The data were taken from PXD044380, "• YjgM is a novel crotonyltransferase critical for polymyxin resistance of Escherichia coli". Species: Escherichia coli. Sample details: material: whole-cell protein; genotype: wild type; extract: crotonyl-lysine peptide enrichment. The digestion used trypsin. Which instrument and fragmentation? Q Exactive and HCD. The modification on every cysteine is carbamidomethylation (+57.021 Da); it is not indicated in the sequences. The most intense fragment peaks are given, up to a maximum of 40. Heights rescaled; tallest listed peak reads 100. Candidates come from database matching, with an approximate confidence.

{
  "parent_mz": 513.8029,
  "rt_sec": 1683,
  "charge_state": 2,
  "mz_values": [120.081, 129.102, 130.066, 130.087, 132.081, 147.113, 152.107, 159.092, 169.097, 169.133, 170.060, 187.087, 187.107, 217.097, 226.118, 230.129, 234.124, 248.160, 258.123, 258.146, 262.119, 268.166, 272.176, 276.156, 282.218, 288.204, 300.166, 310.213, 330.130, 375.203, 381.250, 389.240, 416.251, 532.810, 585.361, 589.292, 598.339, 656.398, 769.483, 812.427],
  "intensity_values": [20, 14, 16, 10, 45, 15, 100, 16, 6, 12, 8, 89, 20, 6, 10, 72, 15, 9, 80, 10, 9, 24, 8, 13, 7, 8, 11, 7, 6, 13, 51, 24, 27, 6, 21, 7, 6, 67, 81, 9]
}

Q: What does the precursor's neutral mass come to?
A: A neutral mass of 1025.591 Da follows from (m/z − 1.00728) × 2.

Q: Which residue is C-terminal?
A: That is lysine (K).

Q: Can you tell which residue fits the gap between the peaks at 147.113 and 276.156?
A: Observed 129.043, residue mass 129.043, matched to glutamate (E).

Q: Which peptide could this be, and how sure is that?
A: AWIAK(cr)LEK
Certainty: 99%

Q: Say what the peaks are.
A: y1 (147.113) | y2 (276.156) | y3 (389.240) | y4 (585.361) | y5 (656.398) | y6 (769.483) | b2 (258.123) | y1-H2O (129.102) | y1-NH3 (130.087) | y2-H2O (258.146) | a2 (230.129) | internal AK(cr) (268.166) | internal K(cr)L-CO (282.218) | internal K(cr)L (310.213) | internal IAK(cr) (381.250) | W immonium (159.092)

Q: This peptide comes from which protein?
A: DNA polymerase I (polA, P00582), residues 341 to 348.

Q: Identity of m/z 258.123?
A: The identity of the m/z 258.123 peak is b2: the first 2 residues (AW), charge 1+.

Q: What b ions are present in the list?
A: b2.

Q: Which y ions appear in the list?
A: y1, y2, y3, y4, y5 and y6.